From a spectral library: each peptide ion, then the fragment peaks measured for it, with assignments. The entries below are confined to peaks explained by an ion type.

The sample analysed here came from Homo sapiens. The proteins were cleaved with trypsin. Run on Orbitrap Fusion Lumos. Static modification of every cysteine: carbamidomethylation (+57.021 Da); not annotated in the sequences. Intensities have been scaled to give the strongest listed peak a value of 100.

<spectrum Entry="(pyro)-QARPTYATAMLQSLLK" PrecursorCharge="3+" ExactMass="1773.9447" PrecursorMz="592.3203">
<mz>1074.508 943.461 903.533 872.429 854.418 832.495 771.371 701.461 700.343 588.372 537.282 460.315 427.713 260.196 201.124 155.081 147.112</mz>
<height>36 62 32 49 66 94 67 100 71 57 60 29 35 35 26 20 49</height>
<ion>"b10" "b9" "y8" "b8" "b8-H2O" "y7" "b7" "y6" "b6" "y5" "b5" "y4" "b8-H2O++" "y2" "int SL" "a2" "y1"</ion>
</spectrum>
Est. probability: 99%

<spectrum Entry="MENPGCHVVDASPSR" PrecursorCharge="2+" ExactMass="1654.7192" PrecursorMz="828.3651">
<mz>1281.615 830.438 731.367 698.328 641.302 632.296 517.274 185.092 175.118</mz>
<height>59 41 53 43 100 39 64 22 27</height>
<ion>"y12" "y8" "y7" "y13++" "y12++" "y6" "y5" "int SP" "y1"</ion>
</spectrum>
Est. probability: 99%

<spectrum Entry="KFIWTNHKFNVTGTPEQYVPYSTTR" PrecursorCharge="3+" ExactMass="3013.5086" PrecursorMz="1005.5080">
<mz>1674.859 1657.835 1599.764 1516.801 1498.715 1441.696 1415.750 1340.645 1243.584 1114.551 1097.536 1088.032 1055.574 999.500 986.491 927.486 837.939 823.430 724.361 670.832 518.225 389.253 371.245 362.682 355.161 276.170 227.102</mz>
<height>11 6 15 5 18 5 5 81 10 21 6 5 6 12 30 9 16 23 100 9 6 10 6 5 10 8 6</height>
<ion>"b14" "b14-NH3" "y14" "b12" "y13" "y12" "b11" "y11" "y10" "y9" "y9-NH3" "b18-NH3++" "b8" "precursor-H2O+++" "y8" "b7" "b14++" "y7" "y6" "y11++" "int PEQY" "b3" "b3-H2O" "y6++" "int PEQ" "b2" "int PE"</ion>
</spectrum>
Est. probability: 99%